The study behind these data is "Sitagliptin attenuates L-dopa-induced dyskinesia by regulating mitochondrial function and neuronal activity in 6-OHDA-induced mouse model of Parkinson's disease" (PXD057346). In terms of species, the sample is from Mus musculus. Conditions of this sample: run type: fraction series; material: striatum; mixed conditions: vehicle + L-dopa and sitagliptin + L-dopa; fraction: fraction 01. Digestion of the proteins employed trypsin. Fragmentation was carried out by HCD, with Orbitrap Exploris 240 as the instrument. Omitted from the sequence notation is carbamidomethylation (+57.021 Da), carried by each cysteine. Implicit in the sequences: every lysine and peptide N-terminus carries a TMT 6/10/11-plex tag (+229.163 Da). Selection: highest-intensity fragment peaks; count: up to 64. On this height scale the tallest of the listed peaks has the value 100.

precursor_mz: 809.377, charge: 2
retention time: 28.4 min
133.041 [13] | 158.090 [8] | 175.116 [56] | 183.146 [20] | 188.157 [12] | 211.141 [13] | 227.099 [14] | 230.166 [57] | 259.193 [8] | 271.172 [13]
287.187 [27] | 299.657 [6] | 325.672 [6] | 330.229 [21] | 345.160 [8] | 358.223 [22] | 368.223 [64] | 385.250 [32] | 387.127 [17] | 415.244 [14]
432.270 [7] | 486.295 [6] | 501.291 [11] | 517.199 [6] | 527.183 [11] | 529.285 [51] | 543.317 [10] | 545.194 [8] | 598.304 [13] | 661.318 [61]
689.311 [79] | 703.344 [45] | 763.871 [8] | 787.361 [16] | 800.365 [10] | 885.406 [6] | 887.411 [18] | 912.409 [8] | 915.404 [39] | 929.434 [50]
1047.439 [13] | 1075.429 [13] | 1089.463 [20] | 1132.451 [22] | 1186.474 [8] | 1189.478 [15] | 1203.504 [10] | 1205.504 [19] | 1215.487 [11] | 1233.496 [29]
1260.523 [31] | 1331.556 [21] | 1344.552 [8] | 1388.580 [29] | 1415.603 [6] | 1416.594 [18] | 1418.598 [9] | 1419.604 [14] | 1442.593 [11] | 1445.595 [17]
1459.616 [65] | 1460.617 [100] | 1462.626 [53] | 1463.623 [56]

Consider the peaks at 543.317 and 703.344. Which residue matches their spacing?
For a gap of 160.027, the match is cysteine (C) with carbamidomethylation, with residue mass 160.031.

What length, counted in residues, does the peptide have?
13 residues long.

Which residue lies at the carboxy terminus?
Residue: arginine (R).

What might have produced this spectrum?
GAGNCPECGTPLR (firm)

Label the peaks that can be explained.
133.04 → Imm-C(cam)
158.09 → y1-NH3
175.12 → y1
183.15 → internal-PL-CO
211.14 → internal-PL
227.10 → internal-PE
230.17 → whole tag
259.19 → a1
271.17 → y2-NH3
287.19 → b1
330.23 → a2
358.22 → b2
368.22 → y3-NH3
385.25 → y3
387.13 → internal-CPE
415.24 → b3
486.30 → y4
501.29 → a4
529.29 → b4
543.32 → y5
545.19 → internal-PECGT
661.32 → a5
689.31 → b5
703.34 → y6
800.37 → p-H2O^2
887.41 → a7
912.41 → y8-NH3
915.40 → b7
929.43 → y8
1047.44 → a8
1075.43 → b8
1089.46 → y9
1132.45 → b9
1186.47 → y10-NH3
1203.50 → y10
1205.50 → a10
1215.49 → b10-H2O
1233.50 → b10
1260.52 → y11
1331.56 → y12

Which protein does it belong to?
CDK-activating kinase assembly factor MAT1 (Mnat1, P51949), residues 42 to 54.

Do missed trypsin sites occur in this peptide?
Zero.